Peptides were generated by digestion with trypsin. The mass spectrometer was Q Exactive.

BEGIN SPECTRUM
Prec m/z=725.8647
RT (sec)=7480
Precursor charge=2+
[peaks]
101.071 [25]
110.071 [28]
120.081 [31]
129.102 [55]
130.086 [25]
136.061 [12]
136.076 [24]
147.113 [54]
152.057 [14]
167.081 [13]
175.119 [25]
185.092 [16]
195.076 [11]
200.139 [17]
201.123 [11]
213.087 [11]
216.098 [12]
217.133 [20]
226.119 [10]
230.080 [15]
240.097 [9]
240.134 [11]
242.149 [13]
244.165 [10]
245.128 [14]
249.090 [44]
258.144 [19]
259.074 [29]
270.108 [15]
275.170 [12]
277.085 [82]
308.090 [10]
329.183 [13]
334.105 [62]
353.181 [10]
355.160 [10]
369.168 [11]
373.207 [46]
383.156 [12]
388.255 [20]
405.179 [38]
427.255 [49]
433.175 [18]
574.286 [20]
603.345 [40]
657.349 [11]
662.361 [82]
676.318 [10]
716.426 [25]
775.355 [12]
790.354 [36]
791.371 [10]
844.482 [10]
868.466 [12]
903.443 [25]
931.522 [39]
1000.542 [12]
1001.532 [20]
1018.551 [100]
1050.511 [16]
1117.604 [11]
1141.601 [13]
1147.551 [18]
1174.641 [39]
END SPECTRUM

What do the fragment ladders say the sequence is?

With a charge of 2+, the precursor at m/z 725.8647 amounts to 1449.715 Da as a neutral molecule.

Reading from the C-terminal end, the y series starts at water plus a proton (19.018):
y1 147.113: +128.095 = K
y2 275.170: +128.057 = Q
y3 388.255: +113.085 = L/I
y5 603.345: +215.090 = a gap that fits N + T, or Q + S (order open)
y6 716.426: +113.081 = L/I
y7 844.482: +128.056 = Q
y8 931.522: +87.040 = S
y9 1018.551: +87.029 = S
y? 1174.641: +156.090 = a gap that fits R, or G + V (order open)
From the final y ion to the whole peptide (MH+): 276.08 = a gap that fits E + M(+15.99) (order open)

The b series is read from the N-terminus and starts from a proton (1.007):
b2 277.085: +276.078 = a gap that fits E + M(+15.99) (order open)
b3 334.105: +57.020 = G
b4 433.175: +99.070 = V

From these steps alone: [gap 276.078]GVSSQL[gap 215.090]LQK. I and L are not distinguished.

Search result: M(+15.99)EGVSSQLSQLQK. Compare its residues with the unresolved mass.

M(+15.99)E accounts for the 276.078 gap (calc. 276.078).
SQ accounts for the 215.090 gap (calc. 215.091).
Total: 1449.713 Da calculated, 1449.715 Da from the precursor.

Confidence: 99%
Matched peaks: {"imm Q": 101.07, "y1-H2O": 129.10, "y1-NH3": 130.09, "y1": 147.11, "int(LS)": 201.12, "b2-CH4SO": 213.09, "int(SQ)": 216.10, "int(QL)": 242.15, "a2": 249.09, "y2-NH3": 258.14, "b2-H2O": 259.07, "b3-CH4SO": 270.11, "y2": 275.17, "b2": 277.09, "int(SQL)": 329.18, "b3": 334.11, "y3": 388.26, "a4": 405.18, "b4": 433.18, "y5": 603.35, "y6": 716.43, "y7": 844.48, "y8": 931.52, "y9-H2O": 1000.54, "y9-NH3": 1001.53, "y9": 1018.55, "y11": 1174.64}
Probable co-eluting peptide: ESSPFINSTDPEK, charge 2, m/z 725.84; its peaks: y3 373.21, y6 676.32, b7 775.36, y7 790.35, y8 903.44, y9 1050.51